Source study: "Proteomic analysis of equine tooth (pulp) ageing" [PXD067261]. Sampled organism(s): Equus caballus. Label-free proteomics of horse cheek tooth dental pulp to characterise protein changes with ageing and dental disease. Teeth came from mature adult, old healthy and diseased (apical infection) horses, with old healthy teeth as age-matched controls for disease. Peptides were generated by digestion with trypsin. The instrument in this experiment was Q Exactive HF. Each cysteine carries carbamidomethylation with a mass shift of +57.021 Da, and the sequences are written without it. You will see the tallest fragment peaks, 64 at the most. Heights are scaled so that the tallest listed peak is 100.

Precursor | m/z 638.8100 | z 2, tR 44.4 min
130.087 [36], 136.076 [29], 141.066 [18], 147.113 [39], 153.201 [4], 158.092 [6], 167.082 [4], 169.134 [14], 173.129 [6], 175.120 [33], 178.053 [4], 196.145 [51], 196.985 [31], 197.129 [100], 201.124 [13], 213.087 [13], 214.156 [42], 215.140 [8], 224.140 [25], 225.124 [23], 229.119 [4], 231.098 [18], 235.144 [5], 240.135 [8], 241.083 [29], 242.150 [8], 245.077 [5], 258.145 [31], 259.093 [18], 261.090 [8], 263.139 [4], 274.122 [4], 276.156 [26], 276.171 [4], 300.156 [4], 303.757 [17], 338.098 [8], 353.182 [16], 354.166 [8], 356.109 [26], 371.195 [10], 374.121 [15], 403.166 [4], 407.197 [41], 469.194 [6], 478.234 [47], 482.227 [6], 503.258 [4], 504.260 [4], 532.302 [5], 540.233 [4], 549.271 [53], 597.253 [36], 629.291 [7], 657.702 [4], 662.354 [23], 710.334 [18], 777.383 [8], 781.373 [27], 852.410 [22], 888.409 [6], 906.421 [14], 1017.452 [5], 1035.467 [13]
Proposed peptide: QLEDELAAMQ[+0.9840]K
Confidence in the match: 98%
Other contenders: none found
Mods: deamidation on Q10
Matched intensity: 56%
Cleavages seen: 8 of 10
Species: Equus caballus
Neutral mass: 1275.605 Da
Fragment ions:
130.087 [36] "y1-NH3", 136.076 [29] "?", 141.066 [18] "?", 147.113 [39] "y1", 153.201 [4] "?", 158.092 [6] "?", 167.082 [4] "?", 169.134 [14] "?", 173.129 [6] "?", 175.120 [33] "?", 178.053 [4] "?", 196.145 [51] "?", 196.985 [31] "?", 197.129 [100] "?", 201.124 [13] "?", 213.087 [13] "?", 214.156 [42] "a2", 215.140 [8] "?", 224.140 [25] "b2-H2O", 225.124 [23] "b2-NH3", 229.119 [4] "?", 231.098 [18] "?", 235.144 [5] "?", 240.135 [8] "?", 241.083 [29] "?", 242.150 [8] "b2", 245.077 [5] "int(ED)", 258.145 [31] "y2-H2O", 259.093 [18] "?", 261.090 [8] "int(MQ[+0.9840])", 263.139 [4] "?", 274.122 [4] "int(AAM)", 276.156 [26] "y2", 276.171 [4] "?", 300.156 [4] "?", 303.757 [17] "?", 338.098 [8] "?", 353.182 [16] "b3-H2O", 354.166 [8] "b3-NH3", 356.109 [26] "int(EDE-H2O)", 371.195 [10] "b3", 374.121 [15] "int(EDE)", 403.166 [4] "int(AAMQ[+0.9840])", 407.197 [41] "y3", 469.194 [6] "b4-NH3", 478.234 [47] "y4", 482.227 [6] "?", 503.258 [4] "?", 504.260 [4] "?", 532.302 [5] "?", 540.233 [4] "?", 549.271 [53] "y5", 597.253 [36] "b5-H2O", 629.291 [7] "?", 657.702 [4] "?", 662.354 [23] "y6", 710.334 [18] "b6-H2O", 777.383 [8] "?", 781.373 [27] "b7-H2O", 852.410 [22] "b8-H2O", 888.409 [6] "y8-H2O", 906.421 [14] "y8", 1017.452 [5] "y9-H2O", 1035.467 [13] "y9"